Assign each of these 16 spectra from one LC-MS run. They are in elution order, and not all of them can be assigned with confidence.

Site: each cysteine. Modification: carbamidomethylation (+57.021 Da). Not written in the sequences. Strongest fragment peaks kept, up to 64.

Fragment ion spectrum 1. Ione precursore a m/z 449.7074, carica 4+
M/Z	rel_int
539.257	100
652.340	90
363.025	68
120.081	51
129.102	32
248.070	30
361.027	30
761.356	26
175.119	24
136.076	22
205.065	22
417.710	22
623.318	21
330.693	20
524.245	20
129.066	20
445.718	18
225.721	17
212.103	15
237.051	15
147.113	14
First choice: no reliable match

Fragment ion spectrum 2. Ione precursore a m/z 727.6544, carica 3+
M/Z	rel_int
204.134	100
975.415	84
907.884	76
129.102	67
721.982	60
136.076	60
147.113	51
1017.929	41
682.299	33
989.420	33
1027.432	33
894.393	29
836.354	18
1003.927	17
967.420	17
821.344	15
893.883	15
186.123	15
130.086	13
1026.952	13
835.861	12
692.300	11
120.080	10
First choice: KM(ox)EVSQHSKYFCEFCGK (50%); else none of these (50%)
Peak assignments: 147.113 is y1+, 204.134 is y2+, 835.861 is b13++, 989.420 is b15++, 1017.929 is b16++, 129.102 is y1-H2O+, 130.086 is y1-NH3+, 186.123 is y2-H2O+, 721.982 is parent-NH3+++, 120.080 is imm(F), 136.076 is imm(Y)

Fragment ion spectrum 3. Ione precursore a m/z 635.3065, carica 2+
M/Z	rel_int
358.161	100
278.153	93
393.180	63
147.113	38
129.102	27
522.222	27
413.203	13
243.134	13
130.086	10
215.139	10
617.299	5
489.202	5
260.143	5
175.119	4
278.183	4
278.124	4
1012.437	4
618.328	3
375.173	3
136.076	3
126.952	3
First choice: no confident match

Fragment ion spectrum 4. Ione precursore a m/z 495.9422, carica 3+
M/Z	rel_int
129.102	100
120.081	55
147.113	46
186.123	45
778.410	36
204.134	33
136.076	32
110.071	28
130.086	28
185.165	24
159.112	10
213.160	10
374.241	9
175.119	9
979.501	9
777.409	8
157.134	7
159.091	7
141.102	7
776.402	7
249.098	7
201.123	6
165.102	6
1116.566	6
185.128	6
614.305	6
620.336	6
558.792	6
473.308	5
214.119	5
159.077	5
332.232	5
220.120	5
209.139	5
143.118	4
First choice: IKQHFEETVGIGK (95%)
Error: +4.1 ppm | Cleavages seen: 7 of 12
Peak assignments: 147.113 is y1+, 204.134 is y2+, 159.112 is y3++, 374.241 is y4+, 473.308 is y5+, 979.501 is y9+, 1116.566 is y10+, 558.792 is y10++, 129.102 is y1-H2O+, 130.086 is y1-NH3+, 186.123 is y2-H2O+, 614.305 is y11-NH3++, 201.123 is internal-TV, 110.071 is imm(H), 120.081 is imm(F)

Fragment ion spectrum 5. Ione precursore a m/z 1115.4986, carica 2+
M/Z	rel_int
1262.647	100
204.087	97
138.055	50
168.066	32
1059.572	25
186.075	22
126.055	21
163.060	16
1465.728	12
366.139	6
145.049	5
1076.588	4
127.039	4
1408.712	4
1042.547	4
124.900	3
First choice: DSDHHDSSSALSEKSNSDALK (45%); else none of these (55%)
Peak assignments: 1262.647 is y12+

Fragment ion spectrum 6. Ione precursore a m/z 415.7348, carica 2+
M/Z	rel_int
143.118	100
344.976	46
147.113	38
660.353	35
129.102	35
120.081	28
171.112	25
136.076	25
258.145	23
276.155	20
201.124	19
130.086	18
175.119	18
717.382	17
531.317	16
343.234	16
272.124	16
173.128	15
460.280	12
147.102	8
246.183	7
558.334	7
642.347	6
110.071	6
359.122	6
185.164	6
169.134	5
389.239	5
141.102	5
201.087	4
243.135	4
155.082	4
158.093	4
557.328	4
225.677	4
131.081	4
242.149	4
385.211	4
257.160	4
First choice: GLEAALEK (98%)
Error: +0.6 ppm | Cleavages seen: 6 of 7
Peak assignments: 147.113 is y1+, 276.155 is y2+, 389.239 is y3+, 460.280 is y4+, 531.317 is y5+, 660.353 is y6+, 171.112 is b2+, 129.102 is y1-H2O+, 130.086 is y1-NH3+, 258.145 is y2-H2O+, 257.160 is y5-H2O++, 642.347 is y6-H2O+, 143.118 is a2+, 201.087 is internal-EA, 243.135 is internal-LE, 272.124 is internal-EAA, 385.211 is internal-LEAA

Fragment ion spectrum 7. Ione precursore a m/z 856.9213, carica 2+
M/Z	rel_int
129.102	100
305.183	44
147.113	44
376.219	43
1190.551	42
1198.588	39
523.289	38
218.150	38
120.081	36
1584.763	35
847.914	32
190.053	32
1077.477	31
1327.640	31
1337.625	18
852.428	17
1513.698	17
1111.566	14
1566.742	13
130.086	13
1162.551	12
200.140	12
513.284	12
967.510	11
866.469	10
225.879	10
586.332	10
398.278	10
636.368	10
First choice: unidentified

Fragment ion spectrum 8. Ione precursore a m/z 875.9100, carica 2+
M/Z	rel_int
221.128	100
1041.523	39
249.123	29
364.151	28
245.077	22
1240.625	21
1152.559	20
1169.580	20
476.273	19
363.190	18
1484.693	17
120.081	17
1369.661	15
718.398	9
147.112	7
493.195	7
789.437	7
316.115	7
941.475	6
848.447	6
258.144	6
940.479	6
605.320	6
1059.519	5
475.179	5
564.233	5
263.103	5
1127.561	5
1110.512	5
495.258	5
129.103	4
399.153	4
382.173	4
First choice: no confident match

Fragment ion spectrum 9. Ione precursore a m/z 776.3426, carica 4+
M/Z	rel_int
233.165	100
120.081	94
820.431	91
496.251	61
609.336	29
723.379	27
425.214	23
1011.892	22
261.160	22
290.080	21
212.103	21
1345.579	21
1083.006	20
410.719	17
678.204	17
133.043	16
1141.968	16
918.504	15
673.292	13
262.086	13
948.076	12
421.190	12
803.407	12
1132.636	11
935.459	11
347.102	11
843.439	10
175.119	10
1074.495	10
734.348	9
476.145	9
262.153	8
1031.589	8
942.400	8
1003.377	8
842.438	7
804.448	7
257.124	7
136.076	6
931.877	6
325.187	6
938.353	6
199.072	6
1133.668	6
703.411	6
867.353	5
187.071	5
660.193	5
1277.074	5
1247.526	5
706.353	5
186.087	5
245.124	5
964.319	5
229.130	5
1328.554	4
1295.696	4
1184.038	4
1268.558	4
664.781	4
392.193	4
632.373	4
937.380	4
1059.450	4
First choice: unidentified

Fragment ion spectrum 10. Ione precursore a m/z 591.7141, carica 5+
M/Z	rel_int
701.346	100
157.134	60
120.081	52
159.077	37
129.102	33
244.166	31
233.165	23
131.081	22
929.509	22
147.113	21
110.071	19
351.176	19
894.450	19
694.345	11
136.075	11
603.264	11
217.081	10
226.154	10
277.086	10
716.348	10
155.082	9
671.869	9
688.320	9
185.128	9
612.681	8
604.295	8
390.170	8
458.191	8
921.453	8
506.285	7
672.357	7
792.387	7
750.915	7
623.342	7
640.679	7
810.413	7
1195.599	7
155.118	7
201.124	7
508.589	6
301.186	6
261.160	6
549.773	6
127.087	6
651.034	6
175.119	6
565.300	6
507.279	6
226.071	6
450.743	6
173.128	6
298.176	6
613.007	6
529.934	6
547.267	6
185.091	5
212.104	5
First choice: no reliable match

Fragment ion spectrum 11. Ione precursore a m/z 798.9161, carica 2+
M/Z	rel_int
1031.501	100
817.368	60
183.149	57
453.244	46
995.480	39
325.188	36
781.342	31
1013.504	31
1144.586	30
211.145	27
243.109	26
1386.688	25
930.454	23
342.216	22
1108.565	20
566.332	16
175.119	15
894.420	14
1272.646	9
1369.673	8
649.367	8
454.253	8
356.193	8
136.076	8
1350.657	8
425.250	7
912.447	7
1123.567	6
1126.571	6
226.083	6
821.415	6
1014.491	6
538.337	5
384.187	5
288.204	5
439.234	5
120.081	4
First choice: unknown

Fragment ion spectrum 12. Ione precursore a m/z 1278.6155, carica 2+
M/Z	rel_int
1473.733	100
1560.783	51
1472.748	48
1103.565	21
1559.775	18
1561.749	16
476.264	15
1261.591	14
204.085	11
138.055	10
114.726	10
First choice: VIDGSTFNYSPGTNPQATVMMLGR (60%); else none of these (40%)
Peak assignments: 476.264 is y4+, 1103.565 is y10+, 1472.748 is y14+, 1559.775 is y15+

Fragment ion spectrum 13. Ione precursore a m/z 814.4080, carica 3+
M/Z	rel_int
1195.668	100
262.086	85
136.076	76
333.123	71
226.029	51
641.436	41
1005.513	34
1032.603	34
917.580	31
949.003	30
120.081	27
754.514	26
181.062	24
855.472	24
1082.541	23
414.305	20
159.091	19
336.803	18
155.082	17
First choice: no peptide assigned

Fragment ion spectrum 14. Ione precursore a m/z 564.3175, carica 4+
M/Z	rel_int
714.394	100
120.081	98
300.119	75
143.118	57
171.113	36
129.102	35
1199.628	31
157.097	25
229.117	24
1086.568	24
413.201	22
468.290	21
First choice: GIIPSDLVFIIDEKPHSVFK (90%)
Error: -0.0 ppm | Cleavages seen: 5 of 19
Peak assignments: 714.394 is y6+, 1086.568 is y9+, 1199.628 is y10+, 171.113 is b2+, 468.290 is b5+, 129.102 is y1-H2O+, 143.118 is a2+, 229.117 is internal-DL, 300.119 is internal-PSD, 413.201 is internal-IPSD, 120.081 is imm(F)

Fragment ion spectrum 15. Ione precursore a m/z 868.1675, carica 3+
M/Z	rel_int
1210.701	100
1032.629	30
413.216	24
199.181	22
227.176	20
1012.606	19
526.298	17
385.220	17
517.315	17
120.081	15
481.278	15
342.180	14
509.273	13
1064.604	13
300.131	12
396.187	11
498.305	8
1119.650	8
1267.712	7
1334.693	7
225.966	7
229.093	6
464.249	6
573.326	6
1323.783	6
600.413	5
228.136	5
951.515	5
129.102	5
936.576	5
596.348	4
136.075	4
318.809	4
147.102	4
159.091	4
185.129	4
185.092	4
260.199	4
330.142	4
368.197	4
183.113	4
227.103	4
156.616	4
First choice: unknown

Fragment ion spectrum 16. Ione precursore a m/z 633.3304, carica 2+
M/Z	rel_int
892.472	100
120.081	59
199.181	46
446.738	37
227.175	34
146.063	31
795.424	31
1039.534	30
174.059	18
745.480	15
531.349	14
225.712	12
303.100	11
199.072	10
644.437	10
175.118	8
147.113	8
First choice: (ac)-MESMTLTGLLK (95%)
Error: +4.4 ppm | Cleavages seen: 6 of 10
Peak assignments: 147.113 is y1+, 531.349 is y5+, 644.437 is y6+, 745.480 is y7+, 174.059 is b1+, 303.100 is b2+, 146.063 is a1+

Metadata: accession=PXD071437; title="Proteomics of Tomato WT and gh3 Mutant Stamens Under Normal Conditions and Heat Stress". organism=Solanum lycopersicum. Recorded for this sample: strain: Micro-Tom; material: stamens from 10 mm floral buds. Proteins were proteolysed with trypsin. Acquisition was done on Q Exactive.